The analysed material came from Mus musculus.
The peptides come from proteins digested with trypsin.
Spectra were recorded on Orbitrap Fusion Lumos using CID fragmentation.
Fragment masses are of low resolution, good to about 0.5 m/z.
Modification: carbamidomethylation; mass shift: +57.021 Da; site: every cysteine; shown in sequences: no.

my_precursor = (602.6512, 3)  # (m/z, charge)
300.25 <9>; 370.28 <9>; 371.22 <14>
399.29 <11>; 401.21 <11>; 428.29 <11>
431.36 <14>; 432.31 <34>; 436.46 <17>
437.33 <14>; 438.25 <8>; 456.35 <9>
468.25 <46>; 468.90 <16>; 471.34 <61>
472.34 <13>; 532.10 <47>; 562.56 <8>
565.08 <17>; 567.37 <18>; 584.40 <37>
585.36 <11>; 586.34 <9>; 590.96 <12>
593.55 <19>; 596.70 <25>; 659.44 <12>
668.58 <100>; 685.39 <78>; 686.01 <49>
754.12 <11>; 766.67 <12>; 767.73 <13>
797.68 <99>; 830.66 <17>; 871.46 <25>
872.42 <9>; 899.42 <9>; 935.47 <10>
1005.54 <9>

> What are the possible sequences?
1) IVSHPGPTSESKDPVQK: almost certain

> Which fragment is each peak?
471.34 y4, 401.21 y7++, 685.39 y13++, 754.12 y14++, 797.68 y15++, 532.10 y15+++, 300.25 b3, 1005.54 b10, 668.58 b13++, 766.67 b15++, 830.66 b16++, 659.44 b13-H2O++, 596.70 p-H2O+++, 472.34 y4 isotope

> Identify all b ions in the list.
b3, b10, b13, b15 and b16.

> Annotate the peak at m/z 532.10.
The ion at m/z 532.10 is y15+++, corresponding to the last 15 residues (SHPGPTSESKDPVQK), charge 3+.